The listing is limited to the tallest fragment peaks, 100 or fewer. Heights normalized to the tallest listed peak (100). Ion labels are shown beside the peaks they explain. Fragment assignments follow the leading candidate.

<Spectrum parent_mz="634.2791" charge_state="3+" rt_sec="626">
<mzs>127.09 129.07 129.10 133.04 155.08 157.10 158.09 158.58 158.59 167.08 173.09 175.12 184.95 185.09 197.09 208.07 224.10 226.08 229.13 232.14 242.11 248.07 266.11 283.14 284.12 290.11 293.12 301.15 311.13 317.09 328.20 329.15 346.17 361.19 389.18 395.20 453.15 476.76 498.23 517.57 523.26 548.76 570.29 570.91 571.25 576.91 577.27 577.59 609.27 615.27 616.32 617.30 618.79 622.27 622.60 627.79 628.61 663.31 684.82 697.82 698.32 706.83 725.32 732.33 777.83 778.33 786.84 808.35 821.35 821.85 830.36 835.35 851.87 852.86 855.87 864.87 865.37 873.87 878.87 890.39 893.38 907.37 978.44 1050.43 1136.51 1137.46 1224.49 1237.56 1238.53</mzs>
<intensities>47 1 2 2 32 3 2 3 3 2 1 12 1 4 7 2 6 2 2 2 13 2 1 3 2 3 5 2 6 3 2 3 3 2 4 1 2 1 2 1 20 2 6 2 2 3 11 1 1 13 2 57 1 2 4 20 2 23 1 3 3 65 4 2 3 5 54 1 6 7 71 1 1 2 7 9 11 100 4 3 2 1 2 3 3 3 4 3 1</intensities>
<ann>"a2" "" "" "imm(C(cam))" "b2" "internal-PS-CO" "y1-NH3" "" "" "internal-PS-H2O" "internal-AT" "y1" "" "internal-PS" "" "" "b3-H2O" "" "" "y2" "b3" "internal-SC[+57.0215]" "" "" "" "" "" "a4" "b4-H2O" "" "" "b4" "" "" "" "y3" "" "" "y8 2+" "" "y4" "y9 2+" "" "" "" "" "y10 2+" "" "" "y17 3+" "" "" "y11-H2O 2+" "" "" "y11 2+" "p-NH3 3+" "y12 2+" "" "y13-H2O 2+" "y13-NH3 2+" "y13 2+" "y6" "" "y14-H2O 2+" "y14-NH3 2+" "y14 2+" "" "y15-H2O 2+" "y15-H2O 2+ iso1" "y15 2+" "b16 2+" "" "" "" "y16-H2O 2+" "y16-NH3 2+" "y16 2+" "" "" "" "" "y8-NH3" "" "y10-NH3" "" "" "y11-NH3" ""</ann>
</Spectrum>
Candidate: GPSSC[+57.0215]SATGTNRSDQYGR
How sure: near certain, 99%
Theoretical neutral mass: 1899.8130 Da
Share of listed intensity explained: 77%
Bonds covered: 15 of 17
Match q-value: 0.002
Organism: Achromobacter lyticus
Precursor neutral mass: 1899.815 Da
Cleavage: one end was not made by the enzyme

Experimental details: Organism(s): Homo sapiens. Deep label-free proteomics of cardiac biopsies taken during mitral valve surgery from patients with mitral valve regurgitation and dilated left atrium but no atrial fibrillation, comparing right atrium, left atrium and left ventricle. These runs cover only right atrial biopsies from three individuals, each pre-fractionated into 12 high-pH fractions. The protein sample was treated with trypsin for digestion. How were the spectra acquired? On Q Exactive, using HCD.